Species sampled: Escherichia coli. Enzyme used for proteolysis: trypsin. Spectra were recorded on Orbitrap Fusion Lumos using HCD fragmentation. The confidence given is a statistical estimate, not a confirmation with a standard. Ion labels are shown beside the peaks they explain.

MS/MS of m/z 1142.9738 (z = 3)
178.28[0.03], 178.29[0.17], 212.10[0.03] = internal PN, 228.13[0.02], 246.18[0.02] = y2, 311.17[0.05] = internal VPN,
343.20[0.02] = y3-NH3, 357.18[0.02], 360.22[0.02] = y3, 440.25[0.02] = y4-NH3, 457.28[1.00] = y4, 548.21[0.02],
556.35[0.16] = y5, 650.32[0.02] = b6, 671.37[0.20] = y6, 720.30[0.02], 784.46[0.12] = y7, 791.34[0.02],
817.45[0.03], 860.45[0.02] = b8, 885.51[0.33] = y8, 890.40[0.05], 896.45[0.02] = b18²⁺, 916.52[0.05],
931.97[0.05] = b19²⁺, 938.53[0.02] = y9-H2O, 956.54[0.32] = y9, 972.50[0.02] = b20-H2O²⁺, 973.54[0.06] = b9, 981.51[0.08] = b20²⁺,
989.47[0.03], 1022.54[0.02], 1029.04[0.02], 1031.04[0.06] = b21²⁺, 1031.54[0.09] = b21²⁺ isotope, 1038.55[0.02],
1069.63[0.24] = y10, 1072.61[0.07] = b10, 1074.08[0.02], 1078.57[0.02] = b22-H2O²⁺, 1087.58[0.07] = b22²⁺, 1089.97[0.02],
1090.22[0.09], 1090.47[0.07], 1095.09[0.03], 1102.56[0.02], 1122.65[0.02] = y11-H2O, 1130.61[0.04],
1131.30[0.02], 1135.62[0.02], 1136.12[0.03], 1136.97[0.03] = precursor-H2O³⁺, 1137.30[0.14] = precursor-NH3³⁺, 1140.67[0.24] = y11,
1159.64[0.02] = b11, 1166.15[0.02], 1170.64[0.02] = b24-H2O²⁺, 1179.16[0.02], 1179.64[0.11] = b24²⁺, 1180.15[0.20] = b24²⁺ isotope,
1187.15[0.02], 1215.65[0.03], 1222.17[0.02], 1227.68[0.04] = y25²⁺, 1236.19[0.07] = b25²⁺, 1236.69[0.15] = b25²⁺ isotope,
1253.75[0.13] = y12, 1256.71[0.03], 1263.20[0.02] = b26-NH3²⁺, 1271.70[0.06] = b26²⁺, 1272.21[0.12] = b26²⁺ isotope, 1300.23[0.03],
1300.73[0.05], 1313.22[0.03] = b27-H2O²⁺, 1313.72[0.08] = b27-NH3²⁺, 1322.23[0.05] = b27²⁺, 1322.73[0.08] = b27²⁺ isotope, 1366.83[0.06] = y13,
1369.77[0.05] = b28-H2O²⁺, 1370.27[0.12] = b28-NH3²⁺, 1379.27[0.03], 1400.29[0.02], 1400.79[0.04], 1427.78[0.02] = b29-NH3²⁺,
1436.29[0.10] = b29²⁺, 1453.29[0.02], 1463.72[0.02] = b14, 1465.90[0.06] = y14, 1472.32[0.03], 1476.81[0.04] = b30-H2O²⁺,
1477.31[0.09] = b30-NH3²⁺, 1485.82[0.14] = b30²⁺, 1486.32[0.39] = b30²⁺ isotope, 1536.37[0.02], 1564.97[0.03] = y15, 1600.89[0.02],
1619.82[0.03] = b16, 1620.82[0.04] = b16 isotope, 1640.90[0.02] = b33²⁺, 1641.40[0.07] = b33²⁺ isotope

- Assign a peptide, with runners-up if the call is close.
  - GVSYDKPIIVSC(cam)GSGVTAAVVLLALATLDVPNVK [high]

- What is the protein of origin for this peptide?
  3-mercaptopyruvate sulfurtransferase (sseA, P58388), residues 227 to 260.

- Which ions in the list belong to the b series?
  b6, b8, b9, b10, b11, b14, b16, b18, b19, b20, b21, b22, b24, b25, b26, b27, b29, b30 and b33.